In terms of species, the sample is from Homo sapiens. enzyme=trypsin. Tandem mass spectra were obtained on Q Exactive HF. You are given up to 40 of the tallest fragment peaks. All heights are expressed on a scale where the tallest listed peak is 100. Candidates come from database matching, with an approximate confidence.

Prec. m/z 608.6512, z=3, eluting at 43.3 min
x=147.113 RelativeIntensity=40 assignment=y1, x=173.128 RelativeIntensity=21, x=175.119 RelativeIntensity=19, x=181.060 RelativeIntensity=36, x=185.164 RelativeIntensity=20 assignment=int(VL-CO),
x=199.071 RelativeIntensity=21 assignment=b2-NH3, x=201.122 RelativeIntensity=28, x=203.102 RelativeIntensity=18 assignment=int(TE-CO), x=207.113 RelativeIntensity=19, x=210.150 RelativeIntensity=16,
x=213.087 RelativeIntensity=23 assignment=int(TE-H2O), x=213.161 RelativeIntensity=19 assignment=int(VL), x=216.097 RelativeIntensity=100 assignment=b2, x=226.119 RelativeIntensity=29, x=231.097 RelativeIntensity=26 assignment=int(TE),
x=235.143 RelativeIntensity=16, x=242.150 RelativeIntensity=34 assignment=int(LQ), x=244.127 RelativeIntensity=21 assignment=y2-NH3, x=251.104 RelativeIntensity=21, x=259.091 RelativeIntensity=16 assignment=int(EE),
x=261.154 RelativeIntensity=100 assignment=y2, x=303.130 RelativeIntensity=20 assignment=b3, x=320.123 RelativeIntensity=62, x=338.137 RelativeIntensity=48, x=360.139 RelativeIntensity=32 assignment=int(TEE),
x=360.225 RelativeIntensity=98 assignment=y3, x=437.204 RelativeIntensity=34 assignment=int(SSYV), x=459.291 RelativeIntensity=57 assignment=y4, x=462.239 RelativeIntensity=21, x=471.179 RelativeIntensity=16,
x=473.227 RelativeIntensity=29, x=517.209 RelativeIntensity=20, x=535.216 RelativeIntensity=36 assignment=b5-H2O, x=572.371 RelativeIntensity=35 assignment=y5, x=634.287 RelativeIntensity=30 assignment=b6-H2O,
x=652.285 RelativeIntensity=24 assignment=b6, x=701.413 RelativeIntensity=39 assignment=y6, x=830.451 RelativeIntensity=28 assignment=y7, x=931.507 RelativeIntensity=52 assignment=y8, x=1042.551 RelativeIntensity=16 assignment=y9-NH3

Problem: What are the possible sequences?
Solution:
1) SQSSYVLQTEELVVNK (confident)

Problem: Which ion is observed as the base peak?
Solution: The annotation at m/z 216.097 is b2, which stands for the first 2 residues (SQ), charge 1+.

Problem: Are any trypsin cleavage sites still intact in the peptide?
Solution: Count: 0.

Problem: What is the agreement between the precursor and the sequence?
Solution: Since the calculated m/z is 608.6510, the error works out to +0.3 ppm.

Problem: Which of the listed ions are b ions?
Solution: b2, b3 and b6.